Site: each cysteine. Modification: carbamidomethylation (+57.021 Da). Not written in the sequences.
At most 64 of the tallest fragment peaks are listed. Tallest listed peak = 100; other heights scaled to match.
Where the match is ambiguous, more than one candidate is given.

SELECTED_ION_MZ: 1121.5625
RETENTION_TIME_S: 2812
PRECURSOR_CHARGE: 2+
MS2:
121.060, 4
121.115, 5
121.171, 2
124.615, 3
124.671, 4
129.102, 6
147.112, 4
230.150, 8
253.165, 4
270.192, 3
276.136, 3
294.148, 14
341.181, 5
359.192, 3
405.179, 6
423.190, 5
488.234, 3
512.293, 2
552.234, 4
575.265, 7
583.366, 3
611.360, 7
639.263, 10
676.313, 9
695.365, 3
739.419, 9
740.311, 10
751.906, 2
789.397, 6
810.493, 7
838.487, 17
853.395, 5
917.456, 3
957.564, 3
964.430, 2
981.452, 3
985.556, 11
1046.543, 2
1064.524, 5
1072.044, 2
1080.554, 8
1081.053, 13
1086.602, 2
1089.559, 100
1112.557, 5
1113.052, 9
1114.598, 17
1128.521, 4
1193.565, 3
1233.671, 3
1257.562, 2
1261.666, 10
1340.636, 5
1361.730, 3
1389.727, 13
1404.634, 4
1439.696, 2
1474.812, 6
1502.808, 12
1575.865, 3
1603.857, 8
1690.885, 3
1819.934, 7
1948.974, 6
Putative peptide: IRQNVQVFEFQLTSEEM[Oxidation]K
Conf.: near certain
Molecular formula: C98H156N26O32S | Measured neutral mass: 2241.110 Da
Annotation: 129.10 (y1-H2O) | 147.11 (y1) | 230.15 (y2-CH4SO) | 253.17 (b2-NH3) | 270.19 (b2) | 276.14 (y2-H2O) | 294.15 (y2) | 359.19 (y3-CH4SO) | 405.18 (y3-H2O) | 423.19 (y3) | 488.23 (y4-CH4SO) | 512.29 (b4) | 552.23 (y4) | 575.27 (y5-CH4SO) | 583.37 (a5) | 611.36 (b5) | 639.26 (y5) | 676.31 (y6-CH4SO) | 695.37 (b11++) | 739.42 (b6) | 740.31 (y6) | 751.91 (b12++) | 789.40 (y7-CH4SO) | 810.49 (a7) | 838.49 (b7) | 853.40 (y7) | 917.46 (y8-CH4SO) | 957.56 (a8) | 964.43 (y8-NH3) | 981.45 (y8) | 985.56 (b8) | 1064.52 (y9-CH4SO) | 1086.60 (a9) | 1089.56 (precursor-CH4SO++) | 1112.56 (precursor-H2O++) | 1113.05 (precursor-NH3++) | 1114.60 (b9) | 1128.52 (y9) | 1193.57 (y10-CH4SO) | 1233.67 (a10) | 1257.56 (y10) | 1261.67 (b10) | 1340.64 (y11-CH4SO) | 1361.73 (a11) | 1389.73 (b11) | 1404.63 (y11) | 1439.70 (y12-CH4SO) | 1474.81 (a12) | 1502.81 (b12) | 1575.87 (a13) | 1603.86 (b13) | 1690.89 (b14) | 1819.93 (b15) | 1948.97 (b16)

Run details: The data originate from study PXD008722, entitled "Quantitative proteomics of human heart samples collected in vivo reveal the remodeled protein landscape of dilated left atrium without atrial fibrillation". In terms of species, the sample is from Homo sapiens. Recorded for this sample: material: right atrium biopsy; clinical group: mitral valve regurgitation; fraction: 11. Protein cleavage by trypsin. MS instrument: Q Exactive | fragmentation: HCD.